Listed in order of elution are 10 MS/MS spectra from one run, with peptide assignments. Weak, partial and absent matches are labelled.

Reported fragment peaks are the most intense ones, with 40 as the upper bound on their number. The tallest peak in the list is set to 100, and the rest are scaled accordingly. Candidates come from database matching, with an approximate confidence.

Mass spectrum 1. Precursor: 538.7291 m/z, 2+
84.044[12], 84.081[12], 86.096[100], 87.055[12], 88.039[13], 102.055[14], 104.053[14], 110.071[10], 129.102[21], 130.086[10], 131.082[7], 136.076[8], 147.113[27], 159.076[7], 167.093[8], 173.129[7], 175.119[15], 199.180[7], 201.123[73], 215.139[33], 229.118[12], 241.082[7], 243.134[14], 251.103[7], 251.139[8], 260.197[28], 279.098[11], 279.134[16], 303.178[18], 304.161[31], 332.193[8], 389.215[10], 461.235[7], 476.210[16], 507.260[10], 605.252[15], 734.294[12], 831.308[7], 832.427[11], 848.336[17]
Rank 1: unassigned

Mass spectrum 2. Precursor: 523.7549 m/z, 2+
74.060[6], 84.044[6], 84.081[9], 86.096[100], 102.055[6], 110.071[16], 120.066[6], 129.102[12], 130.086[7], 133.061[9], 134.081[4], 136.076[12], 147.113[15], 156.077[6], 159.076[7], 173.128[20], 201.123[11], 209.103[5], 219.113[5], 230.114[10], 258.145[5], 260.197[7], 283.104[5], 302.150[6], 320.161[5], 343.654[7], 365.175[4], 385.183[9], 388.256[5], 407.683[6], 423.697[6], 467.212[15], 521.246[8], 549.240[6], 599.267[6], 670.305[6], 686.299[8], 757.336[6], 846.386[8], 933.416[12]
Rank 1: no reliable match

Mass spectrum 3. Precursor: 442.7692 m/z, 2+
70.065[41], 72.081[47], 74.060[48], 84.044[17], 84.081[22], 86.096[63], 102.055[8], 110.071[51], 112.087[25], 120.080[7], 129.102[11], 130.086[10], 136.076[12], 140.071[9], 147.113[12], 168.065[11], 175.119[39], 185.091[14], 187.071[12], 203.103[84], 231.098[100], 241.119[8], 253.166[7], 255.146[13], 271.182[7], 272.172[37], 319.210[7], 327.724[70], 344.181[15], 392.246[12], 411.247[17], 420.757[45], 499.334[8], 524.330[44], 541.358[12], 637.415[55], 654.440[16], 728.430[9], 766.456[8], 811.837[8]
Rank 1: TELLRPR
Posterior probability: 80%
Annotated peaks: y1 at 175.119 | y2 at 272.172 | y4 at 541.358 | y4(2+) at 271.182 | y5 at 654.440 | y5(2+) at 327.724 | y6(2+) at 392.246 | b2 at 231.098 | b3 at 344.181 | y2-17 at 255.146 | y3-17 at 411.247 | y4-17 at 524.330 | y5-17 at 637.415 | y5-17(2+) at 319.210 | y6-17 at 766.456 | a1 at 74.060 | a2 at 203.103 | P immonium at 70.065 | E-18 immonium at 84.044 | L/I immonium at 86.096 | E immonium at 102.055 | R-17 immonium at 112.087

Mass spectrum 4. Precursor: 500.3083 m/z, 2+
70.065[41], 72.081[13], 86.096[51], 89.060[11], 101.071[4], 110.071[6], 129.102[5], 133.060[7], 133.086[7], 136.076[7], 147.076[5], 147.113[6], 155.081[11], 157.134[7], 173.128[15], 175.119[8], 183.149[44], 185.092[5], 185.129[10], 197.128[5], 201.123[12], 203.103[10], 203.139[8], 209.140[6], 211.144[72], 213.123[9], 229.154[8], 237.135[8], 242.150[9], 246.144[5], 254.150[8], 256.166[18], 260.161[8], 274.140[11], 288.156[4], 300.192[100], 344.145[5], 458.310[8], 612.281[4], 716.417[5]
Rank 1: unidentified

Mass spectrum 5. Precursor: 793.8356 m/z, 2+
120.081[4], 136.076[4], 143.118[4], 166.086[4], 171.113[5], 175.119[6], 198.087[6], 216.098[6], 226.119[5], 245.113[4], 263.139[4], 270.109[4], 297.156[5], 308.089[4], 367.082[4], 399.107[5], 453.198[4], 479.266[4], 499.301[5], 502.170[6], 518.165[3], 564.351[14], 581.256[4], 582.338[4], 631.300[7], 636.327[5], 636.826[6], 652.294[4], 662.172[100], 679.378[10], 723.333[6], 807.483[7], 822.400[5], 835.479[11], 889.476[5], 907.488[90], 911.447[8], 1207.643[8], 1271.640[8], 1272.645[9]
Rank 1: unidentified

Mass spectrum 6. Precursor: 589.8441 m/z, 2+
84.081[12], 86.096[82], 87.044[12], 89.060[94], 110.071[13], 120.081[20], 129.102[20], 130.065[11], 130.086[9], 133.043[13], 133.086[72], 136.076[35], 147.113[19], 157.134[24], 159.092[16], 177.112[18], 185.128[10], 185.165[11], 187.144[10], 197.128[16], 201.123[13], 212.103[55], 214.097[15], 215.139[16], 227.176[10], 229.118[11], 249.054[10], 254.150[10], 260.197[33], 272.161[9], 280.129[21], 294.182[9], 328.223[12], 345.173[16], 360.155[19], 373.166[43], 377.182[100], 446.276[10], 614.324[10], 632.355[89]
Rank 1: unknown

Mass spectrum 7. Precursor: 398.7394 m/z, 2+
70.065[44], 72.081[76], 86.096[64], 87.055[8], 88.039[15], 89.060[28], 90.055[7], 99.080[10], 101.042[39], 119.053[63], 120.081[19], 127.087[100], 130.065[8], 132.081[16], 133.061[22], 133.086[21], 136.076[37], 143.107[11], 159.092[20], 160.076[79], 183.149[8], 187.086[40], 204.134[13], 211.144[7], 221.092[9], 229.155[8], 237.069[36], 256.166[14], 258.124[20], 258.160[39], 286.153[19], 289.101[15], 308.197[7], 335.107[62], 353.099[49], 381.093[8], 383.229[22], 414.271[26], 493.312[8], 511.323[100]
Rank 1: no confident match

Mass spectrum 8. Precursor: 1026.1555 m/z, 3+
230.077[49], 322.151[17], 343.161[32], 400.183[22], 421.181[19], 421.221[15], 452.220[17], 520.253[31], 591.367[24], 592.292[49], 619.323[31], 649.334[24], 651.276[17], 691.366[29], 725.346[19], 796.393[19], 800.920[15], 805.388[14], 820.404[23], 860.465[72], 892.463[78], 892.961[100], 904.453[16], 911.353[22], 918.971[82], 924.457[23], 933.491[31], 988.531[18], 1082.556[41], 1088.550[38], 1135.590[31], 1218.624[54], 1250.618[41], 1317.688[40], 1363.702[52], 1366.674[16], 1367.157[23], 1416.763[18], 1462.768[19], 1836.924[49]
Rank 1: NDLGM(+15.99)SNYPM(+15.99)VPGHEVVGEVVEVGSDVSK
Posterior probability: 90%
Elemental formula: C130H206N34O48S2; Theoretical neutral mass: 3075.4165 Da; Precursor mass error: +9.1 ppm; Backbone bonds with an ion: 7 of 28; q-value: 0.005
Annotated peaks: y6 at 592.292 | y7 at 691.366 | y8 at 820.404 | b2 at 230.077 | b3 at 343.161 | b4 at 400.183 | b8 at 911.353

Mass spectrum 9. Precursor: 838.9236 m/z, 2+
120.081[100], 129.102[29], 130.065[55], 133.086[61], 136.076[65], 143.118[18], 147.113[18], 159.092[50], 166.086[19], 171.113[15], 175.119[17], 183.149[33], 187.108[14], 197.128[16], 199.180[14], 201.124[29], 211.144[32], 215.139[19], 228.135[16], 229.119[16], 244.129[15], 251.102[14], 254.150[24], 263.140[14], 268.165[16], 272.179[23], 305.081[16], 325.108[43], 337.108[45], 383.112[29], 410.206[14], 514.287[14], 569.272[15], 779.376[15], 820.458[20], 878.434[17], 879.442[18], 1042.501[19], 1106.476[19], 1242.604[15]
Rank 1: no reliable match

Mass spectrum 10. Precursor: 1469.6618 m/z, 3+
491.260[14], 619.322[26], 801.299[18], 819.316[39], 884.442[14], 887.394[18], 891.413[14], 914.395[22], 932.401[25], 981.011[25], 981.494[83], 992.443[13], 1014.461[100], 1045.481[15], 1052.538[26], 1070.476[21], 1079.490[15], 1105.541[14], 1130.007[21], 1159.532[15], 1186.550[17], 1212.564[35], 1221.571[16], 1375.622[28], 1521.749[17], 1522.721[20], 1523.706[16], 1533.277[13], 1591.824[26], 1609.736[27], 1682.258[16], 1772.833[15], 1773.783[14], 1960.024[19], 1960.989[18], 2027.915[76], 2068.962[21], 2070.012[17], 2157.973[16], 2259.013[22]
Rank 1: not identified

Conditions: The sample: organism: Arabidopsis thaliana; strain: Columbia; material: leaf apoplastic fluid; genotype: wild type; extract: Lys-C/trypsin digest. Digestion enzyme: trypsin. MS2 spectra: HCD, acquired on Q Exactive.